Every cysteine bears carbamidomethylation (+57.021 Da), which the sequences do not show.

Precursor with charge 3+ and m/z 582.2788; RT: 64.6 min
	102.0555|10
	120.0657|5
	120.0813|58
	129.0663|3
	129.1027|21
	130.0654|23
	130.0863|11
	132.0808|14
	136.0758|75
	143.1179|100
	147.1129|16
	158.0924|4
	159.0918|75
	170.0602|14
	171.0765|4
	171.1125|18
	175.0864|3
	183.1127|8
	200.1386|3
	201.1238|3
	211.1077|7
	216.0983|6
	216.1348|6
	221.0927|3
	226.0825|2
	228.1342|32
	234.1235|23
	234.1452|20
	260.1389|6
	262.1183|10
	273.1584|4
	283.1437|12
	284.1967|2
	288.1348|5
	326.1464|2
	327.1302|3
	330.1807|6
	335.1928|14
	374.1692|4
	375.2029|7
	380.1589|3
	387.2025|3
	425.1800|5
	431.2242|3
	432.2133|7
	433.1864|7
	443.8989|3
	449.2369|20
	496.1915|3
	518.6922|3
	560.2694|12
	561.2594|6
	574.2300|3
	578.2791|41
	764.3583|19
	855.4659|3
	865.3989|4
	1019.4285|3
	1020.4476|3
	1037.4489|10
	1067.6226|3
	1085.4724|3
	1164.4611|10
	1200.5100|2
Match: GILNFYGDTWENTSK - high, 99%
Formula: C79H113N19O26
Calculated mass: 1743.8104 Da
Error: +2.4 ppm
Explained intensity: 79%
Backbone bonds with an ion: 11 of 14
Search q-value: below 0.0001
Order not fixed by the main ion series: G1-I2, N4-F5, G7-D8
Peak assignments: 143.1179 a2; 136.0758 immonium Y; 159.0918 y3-H2O++; 120.0813 immonium F; 578.2791 y5; 228.1342 internal LN; 234.1235 internal NF-CO; 129.1027 y1-H2O; 449.2369 y4; 234.1452 y2; 764.3583 y6; 171.1125 b2; 147.1129 y1; 335.1928 y3; 560.2694 y5-H2O; 130.0863 y1-NH3; 1037.4489 y9; 102.0555 immonium E; 262.1183 internal NF; 432.2133 y4-NH3; 375.2029 internal LNF; 216.0983 internal NT; 216.1348 y2-H2O; 260.1389 internal TW-CO; 288.1348 internal TW; 425.1800 internal NFY; 374.1692 y6-NH3++; 865.3989 y7; 200.1386 internal LN-CO; 431.2242 y4-H2O; 221.0927 internal YG; 284.1967 b3; 1200.5100 y10

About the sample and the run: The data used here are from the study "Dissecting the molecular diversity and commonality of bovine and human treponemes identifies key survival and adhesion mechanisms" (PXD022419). Cleavage enzyme: trypsin. Instrument | Q Exactive.